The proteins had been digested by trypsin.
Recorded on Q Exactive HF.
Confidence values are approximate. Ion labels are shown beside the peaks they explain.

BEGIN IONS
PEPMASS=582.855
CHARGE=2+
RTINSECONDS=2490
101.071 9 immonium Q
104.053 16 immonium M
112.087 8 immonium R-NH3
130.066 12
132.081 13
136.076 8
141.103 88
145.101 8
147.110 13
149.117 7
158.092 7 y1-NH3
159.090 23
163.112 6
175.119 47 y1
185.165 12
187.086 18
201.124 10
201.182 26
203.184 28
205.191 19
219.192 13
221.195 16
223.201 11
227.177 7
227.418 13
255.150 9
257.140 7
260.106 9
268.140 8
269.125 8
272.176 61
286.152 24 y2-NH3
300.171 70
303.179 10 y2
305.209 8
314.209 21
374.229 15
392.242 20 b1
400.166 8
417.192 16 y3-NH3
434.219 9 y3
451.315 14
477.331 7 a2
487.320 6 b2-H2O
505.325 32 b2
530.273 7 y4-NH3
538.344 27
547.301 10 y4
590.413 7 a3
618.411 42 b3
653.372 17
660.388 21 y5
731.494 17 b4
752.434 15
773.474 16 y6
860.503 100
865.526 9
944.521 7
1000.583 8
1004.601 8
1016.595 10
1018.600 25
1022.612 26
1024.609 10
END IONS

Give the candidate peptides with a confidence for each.
[+304.2054]-SLLLMQR
Estimated probability: 99%
Other possibilities: n/a

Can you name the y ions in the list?
y1, y2, y3, y4, y5 and y6.

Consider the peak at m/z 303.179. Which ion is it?
m/z 303.179 corresponds to y2, i.e. the last 2 residues (QR), charge 1+.